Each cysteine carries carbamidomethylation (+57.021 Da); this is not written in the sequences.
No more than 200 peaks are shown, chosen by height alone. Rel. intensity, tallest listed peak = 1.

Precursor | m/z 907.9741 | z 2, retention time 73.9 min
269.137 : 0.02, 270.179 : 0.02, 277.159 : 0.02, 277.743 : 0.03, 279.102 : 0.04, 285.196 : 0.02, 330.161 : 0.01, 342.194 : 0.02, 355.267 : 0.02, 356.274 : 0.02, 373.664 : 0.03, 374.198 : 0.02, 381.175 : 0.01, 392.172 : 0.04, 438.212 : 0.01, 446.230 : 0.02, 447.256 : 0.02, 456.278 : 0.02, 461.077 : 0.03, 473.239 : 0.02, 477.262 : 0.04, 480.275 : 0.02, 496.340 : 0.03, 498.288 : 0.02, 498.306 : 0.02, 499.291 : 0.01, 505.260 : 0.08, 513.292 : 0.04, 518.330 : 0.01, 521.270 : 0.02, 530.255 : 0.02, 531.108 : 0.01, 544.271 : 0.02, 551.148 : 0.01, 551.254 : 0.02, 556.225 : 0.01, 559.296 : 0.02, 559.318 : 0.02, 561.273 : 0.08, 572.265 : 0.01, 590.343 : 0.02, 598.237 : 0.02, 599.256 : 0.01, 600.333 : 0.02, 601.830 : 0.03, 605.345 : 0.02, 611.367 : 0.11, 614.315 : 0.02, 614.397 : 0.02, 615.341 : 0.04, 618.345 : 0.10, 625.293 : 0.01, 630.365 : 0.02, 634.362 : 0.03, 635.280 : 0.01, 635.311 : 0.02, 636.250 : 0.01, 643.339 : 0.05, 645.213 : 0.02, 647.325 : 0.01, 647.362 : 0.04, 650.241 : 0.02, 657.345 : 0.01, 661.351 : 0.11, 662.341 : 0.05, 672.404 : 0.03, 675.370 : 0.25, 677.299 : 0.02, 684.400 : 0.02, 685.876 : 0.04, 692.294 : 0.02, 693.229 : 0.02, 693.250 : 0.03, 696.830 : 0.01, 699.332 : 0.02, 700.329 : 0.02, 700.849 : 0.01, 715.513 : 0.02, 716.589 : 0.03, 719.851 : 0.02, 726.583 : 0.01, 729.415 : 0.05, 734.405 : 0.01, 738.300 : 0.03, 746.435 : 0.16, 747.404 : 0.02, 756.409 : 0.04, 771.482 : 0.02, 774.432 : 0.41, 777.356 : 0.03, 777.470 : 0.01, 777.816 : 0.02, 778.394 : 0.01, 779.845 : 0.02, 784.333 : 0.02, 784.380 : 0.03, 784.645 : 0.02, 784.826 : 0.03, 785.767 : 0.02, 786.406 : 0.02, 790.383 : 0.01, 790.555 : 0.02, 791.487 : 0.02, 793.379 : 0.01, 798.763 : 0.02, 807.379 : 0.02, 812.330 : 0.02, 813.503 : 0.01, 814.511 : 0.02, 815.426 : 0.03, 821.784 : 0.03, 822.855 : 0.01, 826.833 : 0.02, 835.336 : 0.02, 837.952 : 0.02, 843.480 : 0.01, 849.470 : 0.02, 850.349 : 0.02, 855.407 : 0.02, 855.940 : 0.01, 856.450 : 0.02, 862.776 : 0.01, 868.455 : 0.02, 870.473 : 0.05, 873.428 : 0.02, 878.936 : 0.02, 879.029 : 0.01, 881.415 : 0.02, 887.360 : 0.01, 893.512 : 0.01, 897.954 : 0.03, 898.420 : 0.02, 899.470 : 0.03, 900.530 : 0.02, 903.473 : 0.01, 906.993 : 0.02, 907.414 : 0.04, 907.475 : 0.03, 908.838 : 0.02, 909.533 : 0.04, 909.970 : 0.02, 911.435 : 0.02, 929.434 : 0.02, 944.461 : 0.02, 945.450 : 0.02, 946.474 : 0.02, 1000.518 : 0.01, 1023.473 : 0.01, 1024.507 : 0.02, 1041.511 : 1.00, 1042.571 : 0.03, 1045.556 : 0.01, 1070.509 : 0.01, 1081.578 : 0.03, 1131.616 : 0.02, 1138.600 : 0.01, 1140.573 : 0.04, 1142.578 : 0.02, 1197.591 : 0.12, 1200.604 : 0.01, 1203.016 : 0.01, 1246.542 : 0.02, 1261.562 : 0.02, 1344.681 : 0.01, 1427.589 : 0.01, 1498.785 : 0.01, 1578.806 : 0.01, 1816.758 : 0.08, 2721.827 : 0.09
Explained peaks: 790.38 y(7)+ | 944.46 y(9)+ | 1041.51 y(10)+ | 521.27 y(10)++ | 1140.57 y(11)+ | 1197.59 y(12)+ | 277.16 b(2)+ | 392.17 b(3)+ | 505.26 b(4)+ | 618.35 b(5)+ | 675.37 b(6)+ | 774.43 b(7)+ | 614.32 y(5)-H2O+ | 1024.51 y(10)-NH3+ | 647.33 y(13)-NH3++ | 600.33 b(5)-H2O+ | 657.35 b(6)-H2O+ | 756.41 b(7)-H2O+ | 746.44 a(7)+ | 899.47 prec-NH3++ | 270.18 internal LGV
Ranked matches:
- LYDILGVPPGASENELK (prob. 90%)
Elemental formula: C82H131N19O27
Calculated monoisotopic mass: 1813.9462 Da
Error: -6.9 ppm
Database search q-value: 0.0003
From protein: DnaJ homolog subfamily A member 2 (DNAJA2, Q2HJ94)
Position in protein: 9-25
Taxon: Bos taurus
Precursor neutral mass: 1813.934 Da

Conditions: The sample was obtained from Bos taurus. Protease for the digest: trypsin. Analysis was carried out on timsTOF.